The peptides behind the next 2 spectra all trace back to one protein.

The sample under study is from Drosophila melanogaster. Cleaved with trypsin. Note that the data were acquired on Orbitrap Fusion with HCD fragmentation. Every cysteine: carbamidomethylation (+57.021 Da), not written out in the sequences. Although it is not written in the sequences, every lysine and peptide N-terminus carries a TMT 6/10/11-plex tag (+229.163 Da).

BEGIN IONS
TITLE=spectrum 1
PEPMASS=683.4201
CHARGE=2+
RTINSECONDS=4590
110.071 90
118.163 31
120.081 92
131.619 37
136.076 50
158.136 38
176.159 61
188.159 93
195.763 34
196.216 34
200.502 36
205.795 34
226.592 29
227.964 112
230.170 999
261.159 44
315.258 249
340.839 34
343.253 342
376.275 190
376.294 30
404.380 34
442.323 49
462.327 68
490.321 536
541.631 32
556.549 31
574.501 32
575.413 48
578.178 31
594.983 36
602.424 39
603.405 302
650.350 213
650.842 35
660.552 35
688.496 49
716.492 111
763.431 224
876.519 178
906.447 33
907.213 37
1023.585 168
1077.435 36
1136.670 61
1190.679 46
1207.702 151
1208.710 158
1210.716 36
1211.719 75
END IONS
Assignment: LFIICNK (prob. 99%)
Assignments: 376.275 y1, 650.350 y3, 763.431 y4, 1023.585 y6, 343.253 b1, 490.321 b2, 603.405 b3, 716.492 b4, 876.519 b5, 315.258 a1, 462.327 a2, 575.413 a3, 688.496 a4, 261.159 internal FI, 120.081 immonium F, 230.170 cleaved tag

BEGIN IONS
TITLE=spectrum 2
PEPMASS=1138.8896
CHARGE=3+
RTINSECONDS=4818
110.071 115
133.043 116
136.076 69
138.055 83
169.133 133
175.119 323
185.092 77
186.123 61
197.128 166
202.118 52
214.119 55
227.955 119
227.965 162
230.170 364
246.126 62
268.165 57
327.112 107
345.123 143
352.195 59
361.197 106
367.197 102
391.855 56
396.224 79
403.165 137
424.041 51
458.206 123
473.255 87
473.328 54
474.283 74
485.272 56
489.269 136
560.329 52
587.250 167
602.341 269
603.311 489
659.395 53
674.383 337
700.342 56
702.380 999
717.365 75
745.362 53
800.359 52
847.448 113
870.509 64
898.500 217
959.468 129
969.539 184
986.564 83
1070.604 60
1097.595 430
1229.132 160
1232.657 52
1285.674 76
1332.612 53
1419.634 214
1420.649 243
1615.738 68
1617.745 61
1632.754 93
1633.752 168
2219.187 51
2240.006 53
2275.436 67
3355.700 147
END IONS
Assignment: MQNVPVAQPSCLEVNVSNCVNQDQLWR (prob. 99%)
Assignments: 175.119 y1, 361.197 y2, 474.283 y3, 602.341 y4, 717.365 y5, 959.468 y7, 1332.612 y10, 1419.634 y11, 1632.754 y13, 489.269 b2, 603.311 b3, 702.380 b4, 898.500 b6, 969.539 b7, 1097.595 b8, 700.342 y5-NH3, 1615.738 y13-NH3, 674.383 a4, 870.509 a6, 169.133 internal VP-CO, 185.092 internal PS, 186.123 internal NV-CO, 197.128 internal VP, 214.119 internal NV, 268.165 internal PVA, 327.112 internal PSC-H2O, 345.123 internal PSC, 396.224 internal PVAQ, 403.165 internal CLE, 458.206 internal PSCL, 587.250 internal PSCLE, 133.043 immonium C(cam), 230.170 cleaved tag, 1420.649 y11 iso1, 1633.752 y13 iso1

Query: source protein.
RE70333p (cg1316, Q9VZE4).

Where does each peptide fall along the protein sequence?
LFIICNK (30-36), MQNVPVAQPSCLEVNVSNCVNQDQLWR (258-284).

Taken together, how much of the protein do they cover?
Coverage by residue: 34 of 470 (7%).